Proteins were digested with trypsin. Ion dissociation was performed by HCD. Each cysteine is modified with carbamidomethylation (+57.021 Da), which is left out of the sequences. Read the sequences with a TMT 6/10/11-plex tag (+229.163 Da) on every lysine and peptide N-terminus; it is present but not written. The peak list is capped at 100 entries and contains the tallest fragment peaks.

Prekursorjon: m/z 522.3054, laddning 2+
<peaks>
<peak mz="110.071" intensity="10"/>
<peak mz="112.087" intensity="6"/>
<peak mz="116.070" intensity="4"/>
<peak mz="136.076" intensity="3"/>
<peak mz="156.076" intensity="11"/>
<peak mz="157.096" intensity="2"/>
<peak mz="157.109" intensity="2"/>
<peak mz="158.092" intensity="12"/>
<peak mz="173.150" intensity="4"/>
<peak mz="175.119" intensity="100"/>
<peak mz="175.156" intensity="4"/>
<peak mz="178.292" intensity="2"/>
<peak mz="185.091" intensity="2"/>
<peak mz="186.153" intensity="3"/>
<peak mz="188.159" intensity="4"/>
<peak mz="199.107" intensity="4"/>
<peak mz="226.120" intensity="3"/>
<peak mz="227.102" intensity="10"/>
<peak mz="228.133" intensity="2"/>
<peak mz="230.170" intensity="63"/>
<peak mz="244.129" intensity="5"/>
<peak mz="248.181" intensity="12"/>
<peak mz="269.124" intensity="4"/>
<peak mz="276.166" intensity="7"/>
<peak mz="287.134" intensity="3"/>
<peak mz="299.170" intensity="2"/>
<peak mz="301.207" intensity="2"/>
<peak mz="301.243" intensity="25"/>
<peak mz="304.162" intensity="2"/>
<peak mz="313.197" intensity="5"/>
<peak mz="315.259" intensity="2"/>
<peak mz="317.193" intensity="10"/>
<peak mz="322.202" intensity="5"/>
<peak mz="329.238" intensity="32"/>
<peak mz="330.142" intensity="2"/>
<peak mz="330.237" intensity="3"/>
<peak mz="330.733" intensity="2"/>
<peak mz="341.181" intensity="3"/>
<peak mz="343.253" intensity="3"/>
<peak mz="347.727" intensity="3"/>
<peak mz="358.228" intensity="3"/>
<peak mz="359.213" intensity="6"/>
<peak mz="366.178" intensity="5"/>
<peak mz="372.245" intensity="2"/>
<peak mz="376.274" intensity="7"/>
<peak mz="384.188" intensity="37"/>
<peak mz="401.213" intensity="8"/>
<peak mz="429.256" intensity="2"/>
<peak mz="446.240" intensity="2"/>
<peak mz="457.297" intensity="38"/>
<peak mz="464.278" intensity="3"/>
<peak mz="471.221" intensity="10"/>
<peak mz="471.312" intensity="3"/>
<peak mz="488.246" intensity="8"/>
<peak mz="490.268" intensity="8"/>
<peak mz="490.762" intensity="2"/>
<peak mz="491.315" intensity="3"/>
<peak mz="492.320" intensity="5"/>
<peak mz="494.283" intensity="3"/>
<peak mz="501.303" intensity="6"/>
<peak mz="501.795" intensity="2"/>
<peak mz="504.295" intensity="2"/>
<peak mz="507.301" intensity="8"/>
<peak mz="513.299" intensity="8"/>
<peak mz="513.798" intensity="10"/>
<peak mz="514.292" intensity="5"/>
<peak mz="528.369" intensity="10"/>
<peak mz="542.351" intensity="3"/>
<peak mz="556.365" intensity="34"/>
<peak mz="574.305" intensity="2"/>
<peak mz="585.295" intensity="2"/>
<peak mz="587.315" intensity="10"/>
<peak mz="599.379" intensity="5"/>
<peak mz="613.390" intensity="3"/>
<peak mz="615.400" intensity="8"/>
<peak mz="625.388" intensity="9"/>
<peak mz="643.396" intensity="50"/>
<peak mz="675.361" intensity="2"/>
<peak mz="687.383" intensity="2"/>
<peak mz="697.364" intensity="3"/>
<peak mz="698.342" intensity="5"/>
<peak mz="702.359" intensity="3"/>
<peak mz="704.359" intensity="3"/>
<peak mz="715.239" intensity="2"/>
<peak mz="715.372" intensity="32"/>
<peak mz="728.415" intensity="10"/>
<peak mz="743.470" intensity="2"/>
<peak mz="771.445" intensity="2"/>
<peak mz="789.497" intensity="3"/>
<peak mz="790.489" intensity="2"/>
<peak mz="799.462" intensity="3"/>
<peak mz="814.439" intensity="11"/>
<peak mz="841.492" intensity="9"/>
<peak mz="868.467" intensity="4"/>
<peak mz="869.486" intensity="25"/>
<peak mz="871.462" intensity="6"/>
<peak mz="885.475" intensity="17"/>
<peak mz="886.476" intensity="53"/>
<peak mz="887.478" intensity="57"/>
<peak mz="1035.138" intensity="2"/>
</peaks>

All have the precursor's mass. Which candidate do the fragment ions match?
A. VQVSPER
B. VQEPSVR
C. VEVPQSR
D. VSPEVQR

Best fit: A

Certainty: 0.99
Peak assignments: imm(R-NH3) 112.087 | internal-SP-CO 157.096 | y1-H2O 157.109 | y1-NH3 158.092 | y1 175.119 | internal-SP 185.091 | internal-PE-CO 199.107 | internal-PE 227.102 | internal-QV 228.133 | whole tag 230.170 | y2-NH3 287.134 | a1 301.243 | y2 304.162 | b1 329.238 | y3-NH3 384.188 | y3 401.213 | b2 457.297 | y4-NH3 471.221 | y4 488.246 | p-H2O 2+ 513.299 | p-H2O 2+ iso1 513.798 | a3 528.369 | b3 556.365 | y5 587.315 | a4 615.400 | b4-H2O 625.388 | b4 643.396 | y6-H2O 697.364 | y6-NH3 698.342 | y6 715.372 | a6 841.492 | b6 869.486